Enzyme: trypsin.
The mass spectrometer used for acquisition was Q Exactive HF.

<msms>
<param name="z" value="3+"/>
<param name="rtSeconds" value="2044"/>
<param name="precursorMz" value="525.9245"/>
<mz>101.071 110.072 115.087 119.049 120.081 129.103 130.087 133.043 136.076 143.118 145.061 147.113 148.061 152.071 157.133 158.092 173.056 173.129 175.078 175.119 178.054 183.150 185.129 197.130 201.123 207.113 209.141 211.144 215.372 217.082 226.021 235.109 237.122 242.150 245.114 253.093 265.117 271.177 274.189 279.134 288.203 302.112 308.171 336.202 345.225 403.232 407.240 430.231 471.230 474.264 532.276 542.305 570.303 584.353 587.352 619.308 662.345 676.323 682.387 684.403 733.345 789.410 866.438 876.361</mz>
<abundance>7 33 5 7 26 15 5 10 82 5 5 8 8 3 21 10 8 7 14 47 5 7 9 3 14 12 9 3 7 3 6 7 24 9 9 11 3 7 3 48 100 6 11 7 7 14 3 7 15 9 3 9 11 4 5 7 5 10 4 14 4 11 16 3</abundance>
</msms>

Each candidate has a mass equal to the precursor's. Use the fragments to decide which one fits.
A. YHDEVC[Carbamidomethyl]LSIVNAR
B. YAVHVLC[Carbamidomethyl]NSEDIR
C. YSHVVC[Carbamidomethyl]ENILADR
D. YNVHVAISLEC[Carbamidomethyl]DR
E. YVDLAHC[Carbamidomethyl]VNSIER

Answer: B

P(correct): 0.99
Assignments: immonium H 110.072 | immonium C(cam) 133.043 | immonium Y 136.076 | y(1)-NH3 158.092 | y(1) 175.119 | a(2) 207.113 | internal SE 217.082 | b(2) 235.109 | y(2)-NH3 271.177 | y(2) 288.203 | internal AVH 308.171 | internal VHV 336.202 | y(3) 403.232 | internal AVHV 407.240 | b(4) 471.230 | y(4) 532.276 | b(5) 570.303 | y(5) 619.308 | y(6) 733.345 | y(7)-NH3 876.361